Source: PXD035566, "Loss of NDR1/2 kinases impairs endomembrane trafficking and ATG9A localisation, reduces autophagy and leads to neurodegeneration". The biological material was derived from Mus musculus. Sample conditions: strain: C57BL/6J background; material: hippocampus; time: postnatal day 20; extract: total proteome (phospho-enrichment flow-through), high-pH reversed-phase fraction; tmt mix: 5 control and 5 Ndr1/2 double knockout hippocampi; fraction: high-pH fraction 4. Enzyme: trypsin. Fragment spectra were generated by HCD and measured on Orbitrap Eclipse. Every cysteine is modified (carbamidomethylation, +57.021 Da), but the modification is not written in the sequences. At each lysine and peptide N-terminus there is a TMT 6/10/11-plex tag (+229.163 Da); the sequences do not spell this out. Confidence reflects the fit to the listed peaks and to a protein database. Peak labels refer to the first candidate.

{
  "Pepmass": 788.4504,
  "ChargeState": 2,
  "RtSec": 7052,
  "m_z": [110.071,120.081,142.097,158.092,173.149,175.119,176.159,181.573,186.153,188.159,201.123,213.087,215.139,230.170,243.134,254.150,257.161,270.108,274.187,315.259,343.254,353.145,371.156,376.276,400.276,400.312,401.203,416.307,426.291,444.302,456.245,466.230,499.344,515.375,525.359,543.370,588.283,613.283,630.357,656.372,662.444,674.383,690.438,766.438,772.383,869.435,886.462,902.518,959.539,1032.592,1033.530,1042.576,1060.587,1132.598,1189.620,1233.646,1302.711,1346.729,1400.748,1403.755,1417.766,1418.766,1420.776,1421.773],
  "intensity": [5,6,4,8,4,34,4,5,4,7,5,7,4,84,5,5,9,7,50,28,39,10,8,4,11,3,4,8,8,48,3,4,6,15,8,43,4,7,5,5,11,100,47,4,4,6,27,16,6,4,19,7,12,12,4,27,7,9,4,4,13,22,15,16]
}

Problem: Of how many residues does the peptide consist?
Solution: Residues: 12.

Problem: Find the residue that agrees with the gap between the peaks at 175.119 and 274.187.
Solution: The observed gap, 99.068, agrees with the residue mass of valine (V), 99.068.

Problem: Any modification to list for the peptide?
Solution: No.

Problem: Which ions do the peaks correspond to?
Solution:
674.38 y6
230.17 cleaved tag
274.19 y2
444.30 b2
690.44 b4
543.37 b3
343.25 b1
175.12 y1
315.26 a1
1233.65 y11
886.46 y8
1033.53 y9
902.52 b6
515.38 a3
1060.59 b8
1132.60 y10
662.44 a4
257.16 y2-NH3
158.09 y1-NH3
426.29 b2-H2O
525.36 b3-H2O
416.31 a2
371.16 int PDGT
270.11 int PDG
613.28 int PDGTLE
1042.58 b8-H2O
213.09 int PD
1302.71 b10
869.44 y8-NH3
959.54 b7
120.08 imm(F)
201.12 int TV
243.13 int LE
656.37 y6-H2O
215.14 int TL
401.20 int GTLE
1032.59 a8
772.38 y7-NH3

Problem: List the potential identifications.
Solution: LTVFPDGTLEVR
Confidence: 0.99

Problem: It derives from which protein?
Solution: Leucine-rich repeat and immunoglobulin-like domain-containing nogo receptor-interacting protein 1 (Lingo1, Q9D1T0), residues 468 to 479.

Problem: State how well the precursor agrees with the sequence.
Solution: m/z (calc) = 788.4508; error = -0.5 ppm.

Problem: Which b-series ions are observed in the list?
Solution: b1, b2, b3, b4, b6, b7, b8 and b10.

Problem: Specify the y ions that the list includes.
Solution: y1, y2, y6, y8, y9, y10 and y11.